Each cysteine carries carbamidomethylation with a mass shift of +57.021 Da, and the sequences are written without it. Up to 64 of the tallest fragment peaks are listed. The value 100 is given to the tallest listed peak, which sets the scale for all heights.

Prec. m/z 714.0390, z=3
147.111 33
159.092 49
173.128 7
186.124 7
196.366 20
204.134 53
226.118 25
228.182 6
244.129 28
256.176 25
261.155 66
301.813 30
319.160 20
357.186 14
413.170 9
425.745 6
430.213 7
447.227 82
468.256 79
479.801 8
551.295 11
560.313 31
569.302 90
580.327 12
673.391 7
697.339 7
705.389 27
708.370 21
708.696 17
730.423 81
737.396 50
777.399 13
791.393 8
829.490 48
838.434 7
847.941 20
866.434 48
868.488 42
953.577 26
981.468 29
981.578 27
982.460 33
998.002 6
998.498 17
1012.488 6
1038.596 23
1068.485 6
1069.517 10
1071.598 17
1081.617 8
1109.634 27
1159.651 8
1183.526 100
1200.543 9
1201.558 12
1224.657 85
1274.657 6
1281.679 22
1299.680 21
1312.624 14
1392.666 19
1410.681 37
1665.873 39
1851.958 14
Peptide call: RVPDTPAEDSDKVGLIWNK
Estimated probability: 99%
Alternative assignments: none found
Formula: C94H150N26O31 | Matched intensity: 59% | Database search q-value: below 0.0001 | Observed mass: 2139.095 Da | Residues the ladder does not order: R1-V2, P3-D4, P6-A7
Assignments:
147.111 33 y1
159.092 49 W immonium
173.128 7 none
186.124 7 none
196.366 20 none
204.134 53 none
226.118 25 b4-17^2
228.182 6 a2
244.129 28 y2-17
256.176 25 b2
261.155 66 y2
301.813 30 none
319.160 20 none
357.186 14 none
413.170 9 none
425.745 6 none
430.213 7 y3-17
447.227 82 y3
468.256 79 b4
479.801 8 none
551.295 11 b5-18
560.313 31 y4
569.302 90 b5
580.327 12 y10^2
673.391 7 y5
697.339 7 b13-17^2
705.389 27 none
708.370 21 parent-17^3
708.696 17 none
730.423 81 y6
737.396 50 b7
777.399 13 y14-18^2
791.393 8 none
829.490 48 y7
838.434 7 b16-18^2
847.941 20 none
866.434 48 b8
868.488 42 none
953.577 26 none
981.468 29 b9
981.578 27 none
982.460 33 none
998.002 6 none
998.498 17 none
1012.488 6 none
1038.596 23 none
1068.485 6 b10
1069.517 10 none
1071.598 17 none
1081.617 8 none
1109.634 27 none
1159.651 8 y10
1183.526 100 b11
1200.543 9 none
1201.558 12 none
1224.657 85 none
1274.657 6 y11
1281.679 22 none
1299.680 21 none
1312.624 14 none
1392.666 19 b13-18
1410.681 37 b13
1665.873 39 none
1851.958 14 none

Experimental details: Sample: Sordaria macrospora. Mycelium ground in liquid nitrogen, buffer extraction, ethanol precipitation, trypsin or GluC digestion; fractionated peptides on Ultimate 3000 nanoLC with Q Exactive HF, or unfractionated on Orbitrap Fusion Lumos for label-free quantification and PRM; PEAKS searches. Digestion protease: trypsin.